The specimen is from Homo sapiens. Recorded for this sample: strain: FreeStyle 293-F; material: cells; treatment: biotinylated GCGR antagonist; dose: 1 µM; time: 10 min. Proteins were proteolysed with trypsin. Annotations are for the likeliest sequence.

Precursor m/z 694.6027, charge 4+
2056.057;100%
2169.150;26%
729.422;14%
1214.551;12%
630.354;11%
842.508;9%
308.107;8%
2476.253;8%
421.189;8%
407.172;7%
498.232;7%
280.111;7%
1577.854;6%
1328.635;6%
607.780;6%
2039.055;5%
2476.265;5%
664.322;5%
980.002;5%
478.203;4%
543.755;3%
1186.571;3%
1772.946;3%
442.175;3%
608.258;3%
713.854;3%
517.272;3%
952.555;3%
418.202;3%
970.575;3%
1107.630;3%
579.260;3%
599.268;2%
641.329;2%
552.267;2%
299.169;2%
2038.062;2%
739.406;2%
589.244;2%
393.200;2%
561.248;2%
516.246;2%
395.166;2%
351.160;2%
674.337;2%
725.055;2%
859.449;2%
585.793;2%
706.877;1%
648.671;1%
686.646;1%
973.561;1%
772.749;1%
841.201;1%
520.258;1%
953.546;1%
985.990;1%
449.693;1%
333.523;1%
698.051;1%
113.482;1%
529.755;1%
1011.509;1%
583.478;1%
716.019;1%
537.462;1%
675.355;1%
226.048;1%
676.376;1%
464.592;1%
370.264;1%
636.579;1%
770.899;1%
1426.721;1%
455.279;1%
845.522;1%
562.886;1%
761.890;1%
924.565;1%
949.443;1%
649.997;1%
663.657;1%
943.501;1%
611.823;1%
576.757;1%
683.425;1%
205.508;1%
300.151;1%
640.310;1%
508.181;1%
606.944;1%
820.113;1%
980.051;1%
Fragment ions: y4 418.202; y5 +V 517.272; y6 +L 630.354; y7 +V 729.422; y8 +I 842.508; y9 +Q 970.575; y10 +H 1107.630; y13++ +LQE 739.406; y16 +GHT 1772.946; y18++ +GE 980.002; y19 +P 2056.057; y20 +I 2169.150; y21+++ +F 772.749; y22 +C[Carbamidomethyl] 2476.253; b3 +EAV 300.151; b11++ 599.268; b19+++ 716.019; y9-H2O 952.555; y9-NH3 953.546; y19-H2O 2038.062; y19-NH3 2039.055; b4-H2O 442.175; b5-H2O 589.244; int C[Carbamidomethyl]F-CO 280.111; int C[Carbamidomethyl]F 308.107; int QEH 395.166; int VC[Carbamidomethyl]F 407.172; int C[Carbamidomethyl]FI 421.189; int PGEGH 478.203; int VC[Carbamidomethyl]FI 520.258
Leading candidate: EAVC[Carbamidomethyl]FIPGEGHTLQEHQIVLVEGGR 99%
Calculated monoisotopic mass: 2774.3810 Da
Precursor mass error: +0.3 ppm
Share of listed intensity explained: 66%
Bonds covered: 15 of 24
Organism: Homo sapiens
Precursor neutral mass: 2774.382 Da
Residues the ladder does not order: E1-V3, G8-E9, G10-H11, L13-E15, E22-R25